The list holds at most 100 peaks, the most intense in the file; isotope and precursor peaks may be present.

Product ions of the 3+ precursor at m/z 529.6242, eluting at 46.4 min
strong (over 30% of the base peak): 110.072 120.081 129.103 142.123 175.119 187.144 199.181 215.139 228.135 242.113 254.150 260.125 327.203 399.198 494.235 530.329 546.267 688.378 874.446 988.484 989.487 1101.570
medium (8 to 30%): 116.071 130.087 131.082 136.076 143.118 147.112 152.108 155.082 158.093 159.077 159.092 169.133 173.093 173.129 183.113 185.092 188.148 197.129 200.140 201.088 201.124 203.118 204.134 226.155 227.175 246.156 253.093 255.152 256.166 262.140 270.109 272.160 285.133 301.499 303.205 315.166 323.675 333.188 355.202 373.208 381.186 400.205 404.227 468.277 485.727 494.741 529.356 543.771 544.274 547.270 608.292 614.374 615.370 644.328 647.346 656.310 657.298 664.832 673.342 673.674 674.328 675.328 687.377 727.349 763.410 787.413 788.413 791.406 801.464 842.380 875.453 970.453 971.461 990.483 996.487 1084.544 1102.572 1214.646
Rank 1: ITGTLINSLQFHDK (firm)
PTMs: none
Monoisotopic mass: 1585.8464 Da
Precursor mass error: +2.7 ppm
Matched intensity: 61%
Bond coverage: 12 of 13
Protein: Acetyl-CoA C-acetyltransferase (OGH68_14165, A0ABY6I6G3)
Protein's organism: Streptomyces peucetius
Annotated peaks:
| m/z | ion |
|---|---|
| 110.07 | imm H |
| 120.08 | imm F |
| 129.10 | y1-18 |
| 130.09 | y1-17 |
| 131.08 | TG-28 internal |
| 147.11 | y1 |
| 159.08 | TG internal |
| 173.13 | SL-28 internal |
| 183.11 | SL-18 internal |
| 187.14 | a2 |
| 188.15 | a2 iso1 |
| 197.13 | b2-18 |
| 199.18 | LI-28 internal |
| 200.14 | IN-28 internal |
| 201.12 | SL internal |
| 215.14 | b2 |
| 227.18 | LI internal |
| 228.14 | IN internal |
| 242.11 | TGT-18 internal |
| 253.09 | HD internal |
| 254.15 | b3-18 |
| 255.15 | b3-18 iso1 |
| 260.13 | TGT internal |
| 262.14 | y2 |
| 272.16 | b3 |
| 285.13 | FH internal |
| 315.17 | INS internal |
| 355.20 | b4-18 |
| 373.21 | b4 |
| 381.19 | y3-18 |
| 399.20 | y3 |
| 400.21 | y3 iso1 |
| 468.28 | b5-18 |
| 546.27 | y4 |
| 547.27 | y4 iso1 |
| 656.31 | y5-18 |
| 657.30 | y5-17 |
| 674.33 | y5 |
| 675.33 | y5 iso1 |
| 787.41 | y6 |
| 788.41 | y6 iso1 |
| 874.45 | y7 |
| 875.45 | y7 iso1 |
| 971.46 | y8-17 |
| 988.48 | y8 |
| 989.49 | y8 iso1 |
| 990.48 | y8 iso2 |
| 1084.54 | y9-17 |
| 1101.57 | y9 |
| 1102.57 | y9 iso1 |
| 1214.65 | y10 |

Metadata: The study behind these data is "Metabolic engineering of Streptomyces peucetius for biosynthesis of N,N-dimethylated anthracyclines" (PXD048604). Taxon: Streptomyces peucetius subsp. caesius. The protease here was trypsin. Spectra were acquired by HCD fragmentation; the instrument was Q Exactive HF.